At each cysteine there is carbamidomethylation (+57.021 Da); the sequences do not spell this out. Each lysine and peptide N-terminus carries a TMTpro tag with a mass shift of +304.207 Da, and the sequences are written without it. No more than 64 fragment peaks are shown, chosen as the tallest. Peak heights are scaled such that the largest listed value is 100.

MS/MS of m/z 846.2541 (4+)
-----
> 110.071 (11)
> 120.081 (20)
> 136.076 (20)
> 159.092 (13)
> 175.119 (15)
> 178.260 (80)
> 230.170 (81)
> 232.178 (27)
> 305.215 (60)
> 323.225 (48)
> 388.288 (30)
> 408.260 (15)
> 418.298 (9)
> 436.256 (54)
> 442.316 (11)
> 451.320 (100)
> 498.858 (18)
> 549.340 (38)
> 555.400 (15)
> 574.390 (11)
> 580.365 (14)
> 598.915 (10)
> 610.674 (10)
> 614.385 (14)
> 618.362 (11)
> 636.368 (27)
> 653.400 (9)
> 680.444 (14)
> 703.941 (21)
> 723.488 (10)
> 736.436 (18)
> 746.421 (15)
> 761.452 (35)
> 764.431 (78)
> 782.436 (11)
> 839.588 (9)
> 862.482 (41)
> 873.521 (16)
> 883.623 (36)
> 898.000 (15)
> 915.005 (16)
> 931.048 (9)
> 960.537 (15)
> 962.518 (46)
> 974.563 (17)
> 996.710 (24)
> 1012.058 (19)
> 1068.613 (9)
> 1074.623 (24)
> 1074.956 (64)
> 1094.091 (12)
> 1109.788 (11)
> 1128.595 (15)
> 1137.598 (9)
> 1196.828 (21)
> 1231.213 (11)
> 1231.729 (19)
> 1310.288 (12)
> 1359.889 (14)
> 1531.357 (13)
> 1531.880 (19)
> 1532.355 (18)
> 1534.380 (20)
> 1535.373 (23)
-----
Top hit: MLSQPLKDSDAEVYSIIKK 0.99
Error: +4.1 ppm | Share of listed intensity explained: 55% | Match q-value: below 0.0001 | From protein: Serine hydroxymethyltransferase, cytosolic (Shmt1, P50431) | Residues: 15-33
Explained peaks: y1 451.32, y2 883.62, y2^2 442.32, y3 996.71, y3^2 498.86, y4 1109.79, y4^2 555.40, y5 1196.83, y5^2 598.92, y6 1359.89, y6^2 680.44, y11^2 931.05, y15^3 873.52, b1 436.26, b2 549.34, b3 636.37, b4 764.43, b6 974.56, b7^2 703.94, b8^2 761.45, b10^2 862.48, b11^2 898.00, b12^2 962.52, b13^2 1012.06, b3-H2O 618.36, b4-H2O 746.42, b15-NH3^2 1128.60, a1 408.26, a4 736.44, internal PLKDSD 960.54, Imm-Y 136.08, whole tag 305.22

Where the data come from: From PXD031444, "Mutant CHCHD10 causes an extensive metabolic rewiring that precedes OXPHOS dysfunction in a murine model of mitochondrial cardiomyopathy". Derived from Mus musculus. Sample details: material: heart. The protein sample was treated with trypsin for digestion. The measurements used Orbitrap Fusion Lumos as the mass spectrometer and HCD for fragmentation.